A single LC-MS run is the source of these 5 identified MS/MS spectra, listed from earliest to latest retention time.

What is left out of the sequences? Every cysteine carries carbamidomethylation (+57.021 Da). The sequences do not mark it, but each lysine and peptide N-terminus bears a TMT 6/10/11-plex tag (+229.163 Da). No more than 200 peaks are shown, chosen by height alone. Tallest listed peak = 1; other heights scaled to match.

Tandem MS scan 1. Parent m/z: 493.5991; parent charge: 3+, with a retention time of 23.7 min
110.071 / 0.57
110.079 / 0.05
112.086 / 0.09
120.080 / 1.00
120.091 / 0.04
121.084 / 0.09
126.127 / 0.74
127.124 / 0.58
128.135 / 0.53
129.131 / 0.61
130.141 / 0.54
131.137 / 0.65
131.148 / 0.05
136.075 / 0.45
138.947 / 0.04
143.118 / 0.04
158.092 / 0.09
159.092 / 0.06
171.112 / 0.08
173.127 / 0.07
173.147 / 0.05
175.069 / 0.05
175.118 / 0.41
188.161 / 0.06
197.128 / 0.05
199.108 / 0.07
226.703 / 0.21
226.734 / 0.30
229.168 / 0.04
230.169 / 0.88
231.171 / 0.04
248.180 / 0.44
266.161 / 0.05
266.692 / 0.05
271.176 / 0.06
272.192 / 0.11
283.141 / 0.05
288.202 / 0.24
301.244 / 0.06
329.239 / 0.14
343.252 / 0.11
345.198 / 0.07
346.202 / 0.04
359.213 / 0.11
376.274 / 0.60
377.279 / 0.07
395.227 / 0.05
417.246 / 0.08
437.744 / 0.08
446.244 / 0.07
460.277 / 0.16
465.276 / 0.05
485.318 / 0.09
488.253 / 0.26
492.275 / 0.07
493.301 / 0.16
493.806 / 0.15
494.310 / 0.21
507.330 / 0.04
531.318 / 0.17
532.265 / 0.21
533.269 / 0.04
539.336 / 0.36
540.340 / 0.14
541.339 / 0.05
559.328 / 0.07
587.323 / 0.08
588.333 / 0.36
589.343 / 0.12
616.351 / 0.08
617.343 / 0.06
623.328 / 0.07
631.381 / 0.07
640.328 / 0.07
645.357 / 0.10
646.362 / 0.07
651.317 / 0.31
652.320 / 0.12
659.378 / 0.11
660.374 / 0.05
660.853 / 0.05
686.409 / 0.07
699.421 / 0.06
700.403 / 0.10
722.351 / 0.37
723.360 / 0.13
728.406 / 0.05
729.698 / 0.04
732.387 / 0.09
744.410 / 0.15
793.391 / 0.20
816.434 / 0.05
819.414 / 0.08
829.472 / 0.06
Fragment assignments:
* 112.086 = imm(R-NH3)
* 126.127 = reporter ion
* 127.124 = reporter ion
* 128.135 = reporter ion
* 129.131 = reporter ion
* 130.141 = reporter ion
* 131.137 = reporter ion
* 131.148 = reporter ion
* 158.092 = y1-NH3
* 175.118 = y1
* 230.169 = intact tag
* 231.171 = intact tag isotope
* 271.176 = y2-NH3
* 288.202 = y2
* 301.244 = a1
* 329.239 = b1
* 417.246 = y3
* 460.277 = b2
* 531.318 = b3
* 532.265 = y4
* 533.269 = y4 isotope
* 588.333 = b4
* 589.343 = b4 isotope
* 631.381 = a5
* 645.357 = y5
* 646.362 = y5 isotope
* 659.378 = b5
* 660.374 = b5 isotope
* 728.406 = b6-H2O
* 732.387 = y6
* 819.414 = y7
Call: VMAGASSLDEIR via the M+1 peak (confidence 99%)
Mods: only the fixed ones
Monoisotopic mass: 1476.7809 Da
Order not shown by the fragments: none

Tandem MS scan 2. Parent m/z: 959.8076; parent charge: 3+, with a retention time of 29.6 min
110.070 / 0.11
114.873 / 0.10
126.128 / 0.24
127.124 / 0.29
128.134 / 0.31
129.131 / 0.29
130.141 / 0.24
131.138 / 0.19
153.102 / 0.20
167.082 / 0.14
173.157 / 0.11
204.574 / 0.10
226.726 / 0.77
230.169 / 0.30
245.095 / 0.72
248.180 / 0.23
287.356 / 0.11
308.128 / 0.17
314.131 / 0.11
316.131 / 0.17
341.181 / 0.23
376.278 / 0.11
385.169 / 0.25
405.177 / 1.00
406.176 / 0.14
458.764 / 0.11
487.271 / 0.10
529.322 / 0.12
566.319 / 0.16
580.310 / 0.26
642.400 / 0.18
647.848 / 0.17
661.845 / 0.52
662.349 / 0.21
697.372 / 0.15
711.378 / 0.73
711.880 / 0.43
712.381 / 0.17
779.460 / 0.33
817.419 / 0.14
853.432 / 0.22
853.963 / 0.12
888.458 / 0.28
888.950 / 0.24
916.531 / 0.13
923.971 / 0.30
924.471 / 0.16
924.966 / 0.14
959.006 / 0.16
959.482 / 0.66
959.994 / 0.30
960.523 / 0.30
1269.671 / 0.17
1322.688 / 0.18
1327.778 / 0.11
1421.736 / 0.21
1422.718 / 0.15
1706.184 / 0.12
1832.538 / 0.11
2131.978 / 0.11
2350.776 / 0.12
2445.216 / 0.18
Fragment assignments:
* 110.070 = imm(H)
* 126.128 = reporter ion
* 127.124 = reporter ion
* 128.134 = reporter ion
* 129.131 = reporter ion
* 130.141 = reporter ion
* 131.138 = reporter ion
* 230.169 = intact tag
* 245.095 = PM(ox) internal
* 308.128 = y3
* 314.131 = PSE internal
* 316.131 = PM(ox)A internal
* 341.181 = y4-CH4SO
* 385.169 = APSE internal
* 405.177 = y4
* 406.176 = y4 isotope
* 458.764 = b6++
* 487.271 = b7++
* 529.322 = b3
* 580.310 = b8++
* 642.400 = b4
* 661.845 = b9++
* 662.349 = b9++ isotope
* 711.378 = b10++
* 711.880 = b10++ isotope
* 712.381 = b10++ 2nd isotope
* 779.460 = b5
* 817.419 = b12++
* 888.458 = b14++
* 888.950 = b14++ isotope
* 916.531 = b6
* 923.971 = b15++
* 924.471 = b15++ isotope
* 924.966 = b15++ 2nd isotope
* 959.482 = precursor+++
* 1322.688 = b9
* 1421.736 = b10
* 1422.718 = b10 isotope
Call: AVEIHHGWYVPDAAAAAPSEAVPM(ox)AA via the M+1 peak (confidence 99%)
Mods: oxidation on M24
Monoisotopic mass: 2875.4166 Da
Order not shown by the fragments: A1-E3, P11-D12, A16-V22, M24-A26

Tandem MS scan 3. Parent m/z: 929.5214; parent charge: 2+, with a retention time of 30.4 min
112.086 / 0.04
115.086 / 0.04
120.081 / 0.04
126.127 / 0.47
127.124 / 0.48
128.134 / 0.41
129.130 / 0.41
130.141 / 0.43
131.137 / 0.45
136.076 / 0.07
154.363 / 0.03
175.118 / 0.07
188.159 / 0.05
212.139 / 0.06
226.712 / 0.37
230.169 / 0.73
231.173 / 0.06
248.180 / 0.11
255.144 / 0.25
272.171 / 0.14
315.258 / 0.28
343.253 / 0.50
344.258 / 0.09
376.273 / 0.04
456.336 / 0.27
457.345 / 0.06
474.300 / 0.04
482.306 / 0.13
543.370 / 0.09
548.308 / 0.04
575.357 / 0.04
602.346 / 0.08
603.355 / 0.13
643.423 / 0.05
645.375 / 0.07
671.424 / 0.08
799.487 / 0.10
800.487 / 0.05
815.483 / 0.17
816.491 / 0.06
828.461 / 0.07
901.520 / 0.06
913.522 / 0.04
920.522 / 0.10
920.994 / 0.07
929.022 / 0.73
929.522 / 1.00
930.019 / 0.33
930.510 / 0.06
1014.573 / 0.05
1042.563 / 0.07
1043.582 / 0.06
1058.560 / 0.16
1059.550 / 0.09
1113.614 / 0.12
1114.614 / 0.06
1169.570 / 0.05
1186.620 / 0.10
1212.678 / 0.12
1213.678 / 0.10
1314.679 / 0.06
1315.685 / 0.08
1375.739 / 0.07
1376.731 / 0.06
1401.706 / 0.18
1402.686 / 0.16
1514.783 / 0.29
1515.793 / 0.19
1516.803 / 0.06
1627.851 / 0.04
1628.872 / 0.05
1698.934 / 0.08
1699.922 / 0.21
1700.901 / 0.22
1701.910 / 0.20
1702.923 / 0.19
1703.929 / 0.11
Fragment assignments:
* 112.086 = imm(R-NH3)
* 126.127 = reporter ion
* 127.124 = reporter ion
* 128.134 = reporter ion
* 129.130 = reporter ion
* 130.141 = reporter ion
* 131.137 = reporter ion
* 136.076 = imm(Y)
* 175.118 = y1
* 230.169 = intact tag
* 231.173 = intact tag isotope
* 255.144 = y2-NH3
* 272.171 = y2
* 315.258 = a1
* 343.253 = b1
* 344.258 = b1 isotope
* 456.336 = b2
* 457.345 = b2 isotope
* 482.306 = y4
* 543.370 = b3
* 643.423 = a4
* 645.375 = y5
* 671.424 = b4
* 799.487 = b5
* 800.487 = b5 isotope
* 815.483 = y7
* 816.491 = y7 isotope
* 913.522 = b7
* 920.522 = precursor-NH3++
* 929.022 = precursor++
* 929.522 = precursor++ isotope
* 930.019 = precursor++ 2nd isotope
* 930.510 = precursor++ 3rd isotope
* 1014.573 = a8
* 1042.563 = b8
* 1043.582 = b8 isotope
* 1058.560 = y10
* 1059.550 = y10 isotope
* 1113.614 = b9
* 1114.614 = b9 isotope
* 1186.620 = y11
* 1212.678 = b10
* 1213.678 = b10 isotope
* 1314.679 = y12
* 1315.685 = y12 isotope
* 1375.739 = b11
* 1376.731 = b11 isotope
* 1401.706 = y13
* 1402.686 = y13 isotope
* 1514.783 = y14
* 1515.793 = y14 isotope
* 1516.803 = y14 2nd isotope
Call: ILSQQGGEAVYPLPR via the M+1 peak (confidence 99%)
Mods: only the fixed ones
Monoisotopic mass: 1856.0359 Da
Order not shown by the fragments: P12-L13

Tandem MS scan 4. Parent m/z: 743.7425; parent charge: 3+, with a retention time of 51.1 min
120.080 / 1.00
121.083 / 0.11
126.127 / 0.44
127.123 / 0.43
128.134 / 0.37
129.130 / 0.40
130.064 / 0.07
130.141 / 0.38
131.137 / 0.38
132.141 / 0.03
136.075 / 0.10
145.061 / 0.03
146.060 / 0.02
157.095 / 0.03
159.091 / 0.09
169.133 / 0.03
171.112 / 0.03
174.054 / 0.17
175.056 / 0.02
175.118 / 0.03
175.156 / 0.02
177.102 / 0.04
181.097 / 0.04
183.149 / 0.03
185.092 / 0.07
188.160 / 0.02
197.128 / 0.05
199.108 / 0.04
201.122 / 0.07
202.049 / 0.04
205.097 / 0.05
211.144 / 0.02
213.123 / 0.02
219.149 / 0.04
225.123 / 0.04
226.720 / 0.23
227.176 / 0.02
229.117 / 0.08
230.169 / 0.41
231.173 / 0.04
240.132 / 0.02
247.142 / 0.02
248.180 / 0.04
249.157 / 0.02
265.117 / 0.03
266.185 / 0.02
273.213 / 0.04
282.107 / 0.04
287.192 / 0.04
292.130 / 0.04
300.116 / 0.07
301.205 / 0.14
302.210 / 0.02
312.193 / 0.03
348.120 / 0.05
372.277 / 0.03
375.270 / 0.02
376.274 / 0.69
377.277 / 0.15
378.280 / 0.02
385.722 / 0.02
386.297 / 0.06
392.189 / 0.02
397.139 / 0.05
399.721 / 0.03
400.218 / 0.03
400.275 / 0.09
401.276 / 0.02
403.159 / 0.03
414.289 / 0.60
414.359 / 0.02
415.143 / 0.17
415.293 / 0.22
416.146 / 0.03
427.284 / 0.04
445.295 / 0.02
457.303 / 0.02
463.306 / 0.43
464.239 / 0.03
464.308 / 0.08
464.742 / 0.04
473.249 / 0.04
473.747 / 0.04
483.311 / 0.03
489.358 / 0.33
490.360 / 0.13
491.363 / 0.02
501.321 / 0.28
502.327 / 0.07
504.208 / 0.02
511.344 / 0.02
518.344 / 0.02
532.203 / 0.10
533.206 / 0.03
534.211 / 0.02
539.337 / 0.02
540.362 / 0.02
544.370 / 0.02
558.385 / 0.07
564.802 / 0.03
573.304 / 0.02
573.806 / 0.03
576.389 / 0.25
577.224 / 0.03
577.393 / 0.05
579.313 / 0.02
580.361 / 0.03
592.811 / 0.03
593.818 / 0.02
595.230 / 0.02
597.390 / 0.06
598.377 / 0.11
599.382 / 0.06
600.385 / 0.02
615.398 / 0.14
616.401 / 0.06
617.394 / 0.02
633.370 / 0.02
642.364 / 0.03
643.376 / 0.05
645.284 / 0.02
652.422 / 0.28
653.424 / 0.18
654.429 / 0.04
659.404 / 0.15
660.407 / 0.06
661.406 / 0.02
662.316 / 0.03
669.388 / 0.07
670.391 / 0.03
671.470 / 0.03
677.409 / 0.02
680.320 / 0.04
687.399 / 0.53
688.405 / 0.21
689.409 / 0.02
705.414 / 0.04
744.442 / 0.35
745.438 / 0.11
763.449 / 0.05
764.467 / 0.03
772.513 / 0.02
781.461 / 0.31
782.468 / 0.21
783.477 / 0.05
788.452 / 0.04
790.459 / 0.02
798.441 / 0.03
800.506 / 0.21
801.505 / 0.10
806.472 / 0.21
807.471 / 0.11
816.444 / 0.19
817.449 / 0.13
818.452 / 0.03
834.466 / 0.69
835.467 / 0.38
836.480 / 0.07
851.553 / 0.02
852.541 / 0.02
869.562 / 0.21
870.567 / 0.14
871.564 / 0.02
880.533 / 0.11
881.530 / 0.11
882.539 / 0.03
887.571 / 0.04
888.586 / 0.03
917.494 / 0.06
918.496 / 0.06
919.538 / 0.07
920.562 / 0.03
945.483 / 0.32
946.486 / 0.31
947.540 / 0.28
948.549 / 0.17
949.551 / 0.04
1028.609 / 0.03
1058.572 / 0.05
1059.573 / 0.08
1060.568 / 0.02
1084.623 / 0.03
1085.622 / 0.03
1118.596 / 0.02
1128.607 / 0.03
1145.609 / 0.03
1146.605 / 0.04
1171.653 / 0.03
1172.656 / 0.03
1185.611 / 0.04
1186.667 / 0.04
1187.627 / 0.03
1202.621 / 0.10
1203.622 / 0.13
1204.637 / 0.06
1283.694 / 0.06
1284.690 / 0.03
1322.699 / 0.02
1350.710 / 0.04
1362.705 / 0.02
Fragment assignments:
* 120.080 = imm(F)
* 121.083 = imm(F) isotope
* 126.127 = reporter ion
* 127.123 = reporter ion
* 128.134 = reporter ion
* 129.130 = reporter ion
* 130.141 = reporter ion
* 131.137 = reporter ion
* 132.141 = reporter ion isotope
* 136.075 = imm(Y)
* 159.091 = imm(W)
* 230.169 = intact tag
* 231.173 = intact tag isotope
* 273.213 = a1
* 292.130 = SGF internal
* 301.205 = b1
* 302.210 = b1 isotope
* 376.274 = y1
* 377.277 = y1 isotope
* 378.280 = y1 2nd isotope
* 386.297 = a2
* 403.159 = PSW(diox) internal
* 414.289 = b2
* 415.293 = b2 isotope
* 489.358 = y2
* 490.360 = y2 isotope
* 491.363 = y2 2nd isotope
* 511.344 = b3
* 532.203 = PSW(diox)E internal
* 533.206 = PSW(diox)E internal isotope
* 534.211 = PSW(diox)E internal 2nd isotope
* 580.361 = b4-H2O
* 598.377 = b4
* 599.382 = b4 isotope
* 600.385 = b4 2nd isotope
* 645.284 = PSW(diox)EL internal
* 652.422 = y3
* 653.424 = y3 isotope
* 654.429 = y3 2nd isotope
* 763.449 = y4-H2O
* 781.461 = y4
* 782.468 = y4 isotope
* 783.477 = y4 2nd isotope
* 788.452 = a5
* 798.441 = b5-H2O
* 816.444 = b5
* 817.449 = b5 isotope
* 818.452 = b5 2nd isotope
* 880.533 = y5
* 881.530 = y5 isotope
* 882.539 = y5 2nd isotope
* 917.494 = a6
* 918.496 = a6 isotope
* 945.483 = b6
* 946.486 = b6 isotope
* 1058.572 = b7
* 1084.623 = y7
* 1085.622 = y7 isotope
* 1145.609 = b8
* 1171.653 = y8
* 1172.656 = y8 isotope
* 1202.621 = b9
* 1203.622 = b9 isotope
* 1204.637 = b9 2nd isotope
Call: AIPSW(diox)ELSGFVEYIK (confidence 90%)
Mods: dioxidation on W5
Monoisotopic mass: 2228.2135 Da
Order not shown by the fragments: none

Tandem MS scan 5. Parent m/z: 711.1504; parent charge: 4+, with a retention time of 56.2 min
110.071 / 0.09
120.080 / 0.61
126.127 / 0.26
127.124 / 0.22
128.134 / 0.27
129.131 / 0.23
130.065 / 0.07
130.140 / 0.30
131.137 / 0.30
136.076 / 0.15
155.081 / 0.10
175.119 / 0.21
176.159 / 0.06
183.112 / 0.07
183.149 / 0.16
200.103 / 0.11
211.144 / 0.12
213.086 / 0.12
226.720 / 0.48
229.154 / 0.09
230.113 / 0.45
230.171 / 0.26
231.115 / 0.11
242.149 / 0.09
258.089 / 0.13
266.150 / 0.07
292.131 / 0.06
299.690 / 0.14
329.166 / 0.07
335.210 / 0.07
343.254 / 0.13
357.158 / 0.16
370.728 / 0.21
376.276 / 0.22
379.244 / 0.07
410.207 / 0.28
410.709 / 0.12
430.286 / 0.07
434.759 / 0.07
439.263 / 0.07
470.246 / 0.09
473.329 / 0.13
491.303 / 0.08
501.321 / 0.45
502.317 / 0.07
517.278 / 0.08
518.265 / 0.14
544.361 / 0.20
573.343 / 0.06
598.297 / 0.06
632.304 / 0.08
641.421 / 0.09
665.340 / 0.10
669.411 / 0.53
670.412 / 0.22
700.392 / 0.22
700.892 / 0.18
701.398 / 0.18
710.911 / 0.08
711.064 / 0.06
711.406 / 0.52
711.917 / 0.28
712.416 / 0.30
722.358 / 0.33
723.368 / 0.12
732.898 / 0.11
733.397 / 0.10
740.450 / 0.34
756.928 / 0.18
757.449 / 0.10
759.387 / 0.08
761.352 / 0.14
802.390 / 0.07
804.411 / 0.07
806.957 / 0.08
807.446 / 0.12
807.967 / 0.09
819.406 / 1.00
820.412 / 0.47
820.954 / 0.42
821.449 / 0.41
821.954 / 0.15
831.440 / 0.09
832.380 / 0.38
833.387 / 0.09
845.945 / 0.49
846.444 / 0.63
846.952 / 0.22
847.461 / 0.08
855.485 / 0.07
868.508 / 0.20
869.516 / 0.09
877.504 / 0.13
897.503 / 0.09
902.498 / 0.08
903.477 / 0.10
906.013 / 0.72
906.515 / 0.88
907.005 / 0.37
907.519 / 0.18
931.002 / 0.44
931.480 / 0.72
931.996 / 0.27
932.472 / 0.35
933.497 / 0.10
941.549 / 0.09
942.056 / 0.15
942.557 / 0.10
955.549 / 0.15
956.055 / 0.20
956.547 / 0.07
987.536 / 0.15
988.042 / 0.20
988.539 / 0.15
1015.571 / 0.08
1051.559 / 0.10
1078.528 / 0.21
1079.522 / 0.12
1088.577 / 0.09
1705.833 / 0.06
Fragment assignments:
* 120.080 = imm(F)
* 126.127 = reporter ion
* 127.124 = reporter ion
* 128.134 = reporter ion
* 129.131 = reporter ion
* 130.140 = reporter ion
* 131.137 = reporter ion
* 175.119 = y1
* 230.171 = intact tag
* 343.254 = b1
* 410.207 = y8++
* 410.709 = y8++ isotope
* 430.286 = b2
* 473.329 = a3
* 501.321 = b3
* 502.317 = b3 isotope
* 518.265 = y5
* 641.421 = a5
* 665.340 = y6
* 669.411 = b5
* 670.412 = b5 isotope
* 722.358 = y7
* 723.368 = y7 isotope
* 740.450 = b6
* 802.390 = y8-NH3
* 819.406 = y8
* 820.412 = y8 isotope
* 845.945 = y16++
* 846.444 = y16++ isotope
* 846.952 = y16++ 2nd isotope
* 847.461 = y16++ 3rd isotope
* 868.508 = b7
* 869.516 = b7 isotope
* 902.498 = y17++
* 931.002 = y18++
* 987.536 = y19++
* 988.042 = y19++ isotope
* 988.539 = y19++ 2nd isotope
* 1051.559 = y20++
* 1088.577 = y11
Call: ISAPAAQLGLPELQLGVIPGFGGTQR and a sodium ion in place of a proton (+21.982 Da), position not fixed by the fragments (confidence 90%)

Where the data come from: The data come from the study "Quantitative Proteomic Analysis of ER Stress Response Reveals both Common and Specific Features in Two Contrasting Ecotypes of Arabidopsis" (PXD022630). Sample species: Arabidopsis thaliana. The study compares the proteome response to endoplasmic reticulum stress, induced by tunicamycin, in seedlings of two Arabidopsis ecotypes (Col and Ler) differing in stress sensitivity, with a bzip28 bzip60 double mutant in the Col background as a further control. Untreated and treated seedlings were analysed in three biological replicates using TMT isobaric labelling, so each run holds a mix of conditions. Recorded for this sample: material: whole seedlings. Digestion: trypsin. Fragmentation was carried out by HCD, with Q Exactive as the instrument.